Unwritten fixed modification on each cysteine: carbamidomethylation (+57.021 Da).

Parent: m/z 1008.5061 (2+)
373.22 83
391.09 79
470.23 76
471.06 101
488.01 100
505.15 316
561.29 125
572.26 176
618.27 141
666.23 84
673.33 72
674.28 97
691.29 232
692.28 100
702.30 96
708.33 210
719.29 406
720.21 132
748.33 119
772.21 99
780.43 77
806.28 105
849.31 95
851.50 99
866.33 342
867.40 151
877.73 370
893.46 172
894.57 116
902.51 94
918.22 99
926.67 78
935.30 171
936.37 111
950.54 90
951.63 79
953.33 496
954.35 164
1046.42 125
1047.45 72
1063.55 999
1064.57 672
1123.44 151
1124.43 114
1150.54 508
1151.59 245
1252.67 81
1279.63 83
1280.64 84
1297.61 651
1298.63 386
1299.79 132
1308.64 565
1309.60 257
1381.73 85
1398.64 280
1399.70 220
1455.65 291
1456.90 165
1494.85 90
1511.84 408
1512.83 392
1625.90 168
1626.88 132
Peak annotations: y3 at 391.09; y4 at 505.15; y5 at 618.27; y6 at 719.29; y7 at 866.33; y8 at 953.33; y10 at 1123.44; y12 at 1308.64; y13 at 1455.65; y16++ at 902.51; b5 at 561.29; b6 at 708.33; b8 at 893.46; b9 at 950.54; b10 at 1063.55; b11 at 1150.54; b12 at 1297.61; b13 at 1398.64; b14 at 1511.84; b15 at 1625.90; b16++ at 877.73; y6-NH3 at 702.30; y7-NH3 at 849.31; b6-NH3 at 691.29; b7-NH3 at 748.33; b12-H2O at 1279.63; b12-NH3 at 1280.64; b13-NH3 at 1381.73; b14-NH3 at 1494.85; y8-H2O or b17++ at 935.30; b6-NH3 M+1 at 692.28; y6 M+1 at 720.21; y7 M+1 at 867.40; b8 M+1 at 894.57; y8 M+1 at 954.35; b10 M+1 at 1064.57; y10 M+1 at 1124.43; b11 M+1 at 1151.59; b12 M+1 at 1298.63; y12 M+1 at 1309.60; b13 M+1 at 1399.70; b14 M+1 at 1512.83; b15 M+1 at 1626.88
Likeliest peptide: VIANYFGKGLSFTLNQDE, 0.99
Mods: none
Calculated monoisotopic mass: 2015.0000 Da
Matched intensity: 84%
Cleavages seen: 12 of 17
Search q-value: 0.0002
Protein: Heat shock protein homolog pss1 (pss1, O59838)
Protein positions: 355-372
Observed mass: 2014.998 Da
Residues the ladder does not order: V1-I2, A3-Y5, G7-K8, D17-E18

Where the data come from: Species: Schizosaccharomyces pombe OY26. Cleaved with Glu-C. Data were collected with CID fragmentation on LTQ Orbitrap Elite. Fragments were measured at unit resolution, so match them within 0.5 m/z.